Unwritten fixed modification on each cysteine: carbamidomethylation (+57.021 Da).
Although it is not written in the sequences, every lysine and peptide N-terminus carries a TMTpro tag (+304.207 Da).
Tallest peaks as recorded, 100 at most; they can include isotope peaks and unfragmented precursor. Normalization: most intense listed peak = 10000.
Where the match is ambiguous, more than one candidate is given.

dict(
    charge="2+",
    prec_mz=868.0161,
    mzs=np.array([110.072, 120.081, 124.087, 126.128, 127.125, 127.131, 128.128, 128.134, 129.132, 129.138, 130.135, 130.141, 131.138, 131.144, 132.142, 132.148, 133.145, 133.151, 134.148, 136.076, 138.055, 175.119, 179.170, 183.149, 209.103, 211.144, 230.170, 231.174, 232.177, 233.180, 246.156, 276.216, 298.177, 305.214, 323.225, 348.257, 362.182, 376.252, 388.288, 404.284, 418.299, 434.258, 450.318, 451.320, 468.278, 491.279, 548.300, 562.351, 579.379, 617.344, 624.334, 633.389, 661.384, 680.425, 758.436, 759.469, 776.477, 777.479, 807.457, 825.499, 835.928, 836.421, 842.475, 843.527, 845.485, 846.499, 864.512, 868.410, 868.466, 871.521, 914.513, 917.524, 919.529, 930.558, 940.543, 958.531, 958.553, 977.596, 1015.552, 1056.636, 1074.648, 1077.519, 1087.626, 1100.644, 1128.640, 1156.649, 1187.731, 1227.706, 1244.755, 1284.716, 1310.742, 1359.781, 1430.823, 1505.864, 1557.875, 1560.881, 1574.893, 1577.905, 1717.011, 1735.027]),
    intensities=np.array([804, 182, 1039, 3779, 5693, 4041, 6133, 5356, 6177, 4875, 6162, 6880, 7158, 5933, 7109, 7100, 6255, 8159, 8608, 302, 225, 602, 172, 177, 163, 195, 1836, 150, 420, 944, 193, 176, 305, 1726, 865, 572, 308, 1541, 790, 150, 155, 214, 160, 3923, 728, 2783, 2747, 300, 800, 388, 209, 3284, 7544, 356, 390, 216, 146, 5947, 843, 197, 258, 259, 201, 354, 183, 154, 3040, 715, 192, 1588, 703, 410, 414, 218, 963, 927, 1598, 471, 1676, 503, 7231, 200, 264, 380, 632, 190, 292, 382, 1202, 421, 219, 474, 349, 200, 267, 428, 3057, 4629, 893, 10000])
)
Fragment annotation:
451.32 y1+ +K
579.38 y2+ +Q
680.43 y3+ +T
777.48 y4+ +P
864.51 y5+ +S
977.60 y6+ +L
1074.65 y7+ +P
1187.73 y8+ +L
1244.76 y9+ +G
1359.78 y10+ +D
376.25 b1+ +A
491.28 b2+ +D
548.30 b3+ +G
661.38 b4+ +L
758.44 b5+ +P
871.52 b6+ +L
958.55 b7+ +S
1156.65 b9+ +PT
1284.72 b10+ +Q
562.35 y2-NH3+
759.47 y4-H2O+
846.50 y5-H2O+
1056.64 y7-H2O+
940.54 b7-H2O+
348.26 a1+
633.39 a4+
843.53 a6+
930.56 a7+
1735.03 p+
183.15 LP-CO internal
211.14 LP internal
298.18 PLS internal
624.33 PLSPTQ internal
305.21 cleaved tag
126.13 reporter
127.13 reporter
127.13 reporter
128.13 reporter
128.13 reporter
129.13 reporter
129.14 reporter
130.14 reporter
130.14 reporter
131.14 reporter
131.14 reporter
132.14 reporter
132.15 reporter
133.15 reporter
133.15 reporter
134.15 reporter
Peptide matches:
  ADGLPLSPTQK (0.99)
Chemical formula: C65[13C]14H133N15[15N]4O23; Error: +0.2 ppm; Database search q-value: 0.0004; Protein: Microtubule-associated protein (MAP4, A0A9F5IVT9); Residues: 456-466; Taxon: Python bivittatus; Observed mass: 1734.018 Da; Residues the ladder does not order: none

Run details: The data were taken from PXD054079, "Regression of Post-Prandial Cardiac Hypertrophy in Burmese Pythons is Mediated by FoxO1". The sample is from Python bivittatus. Recorded for this sample: material: heart ventricle tissue; mixed: pooled feeding timepoints (TMT multiplex). The protease here was trypsin. Instrument for these spectra: Q Exactive HF-X. Fragment m/z values are singly charged equivalents where a charge could be assigned, and as recorded otherwise.